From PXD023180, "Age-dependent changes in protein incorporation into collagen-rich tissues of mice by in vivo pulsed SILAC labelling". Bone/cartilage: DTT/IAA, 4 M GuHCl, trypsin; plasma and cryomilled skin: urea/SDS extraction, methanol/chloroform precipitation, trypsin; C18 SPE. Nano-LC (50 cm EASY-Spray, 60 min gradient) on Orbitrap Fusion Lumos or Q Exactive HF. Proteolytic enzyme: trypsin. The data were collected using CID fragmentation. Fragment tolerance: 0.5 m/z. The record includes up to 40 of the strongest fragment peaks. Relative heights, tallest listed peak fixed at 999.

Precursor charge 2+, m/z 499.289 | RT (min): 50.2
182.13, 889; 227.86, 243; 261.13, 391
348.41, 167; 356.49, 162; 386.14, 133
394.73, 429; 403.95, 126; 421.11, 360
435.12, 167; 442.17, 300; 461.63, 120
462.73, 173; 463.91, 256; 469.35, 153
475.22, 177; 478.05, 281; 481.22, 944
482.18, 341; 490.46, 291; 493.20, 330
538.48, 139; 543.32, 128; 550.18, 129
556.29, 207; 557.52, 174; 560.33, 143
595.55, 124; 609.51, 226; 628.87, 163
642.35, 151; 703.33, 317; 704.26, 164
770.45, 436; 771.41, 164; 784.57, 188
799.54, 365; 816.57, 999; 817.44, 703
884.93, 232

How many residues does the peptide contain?
8 residues long.

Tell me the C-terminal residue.
Tyrosine, i.e. Y.

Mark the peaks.
y1 = 182.13, y3 = 442.17, y5 = 642.35, y6 = 770.45, b4 = 469.35, b5 = 556.29, b6 = 703.33, b7 = 816.57, prec-18^2 = 490.46, b6+i = 704.26, y6+i = 771.41

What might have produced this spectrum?
LNKLSFLY - 0.99

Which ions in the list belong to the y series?
y1, y3, y5 and y6.

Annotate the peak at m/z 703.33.
That's b6 at m/z 703.33, in other words the first 6 residues (LNKLSF), charge 1+.

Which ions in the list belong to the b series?
b4, b5, b6 and b7.